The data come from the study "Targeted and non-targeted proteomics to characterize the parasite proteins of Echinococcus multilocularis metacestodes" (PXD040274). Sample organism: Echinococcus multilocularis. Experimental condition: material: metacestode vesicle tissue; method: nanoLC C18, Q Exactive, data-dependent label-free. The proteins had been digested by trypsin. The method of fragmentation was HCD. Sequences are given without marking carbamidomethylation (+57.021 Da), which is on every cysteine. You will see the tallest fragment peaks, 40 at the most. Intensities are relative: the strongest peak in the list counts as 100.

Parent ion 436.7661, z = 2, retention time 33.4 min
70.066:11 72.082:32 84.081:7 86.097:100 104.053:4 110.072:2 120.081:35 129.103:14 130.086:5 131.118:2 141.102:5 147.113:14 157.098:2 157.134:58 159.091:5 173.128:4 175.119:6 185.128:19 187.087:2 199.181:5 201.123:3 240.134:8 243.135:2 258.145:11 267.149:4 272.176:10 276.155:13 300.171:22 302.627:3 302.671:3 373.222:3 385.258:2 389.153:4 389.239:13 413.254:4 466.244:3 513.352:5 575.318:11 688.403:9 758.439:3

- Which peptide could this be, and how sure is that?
  1. ALLWIEK (0.99)

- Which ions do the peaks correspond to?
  [(147.113, "y1"), (276.155, "y2"), (389.239, "y3"), (575.318, "y4"), (688.403, "y5"), (185.128, "b2"), (129.103, "y1-H2O"), (130.086, "y1-NH3"), (258.145, "y2-H2O"), (157.134, "a2"), (243.135, "int. IE"), (272.176, "int. LW-CO"), (300.171, "int. LW"), (413.254, "int. LLW"), (84.081, "imm K-NH3"), (86.097, "imm L/I"), (159.091, "imm W")]

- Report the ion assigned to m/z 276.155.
  mz=276.155; ion=y2; description=the last 2 residues (EK), charge 1+

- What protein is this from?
  Expressed conserved protein (EmuJ_001003700, A0A068YG67), residues 50 to 56.

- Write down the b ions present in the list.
  b2.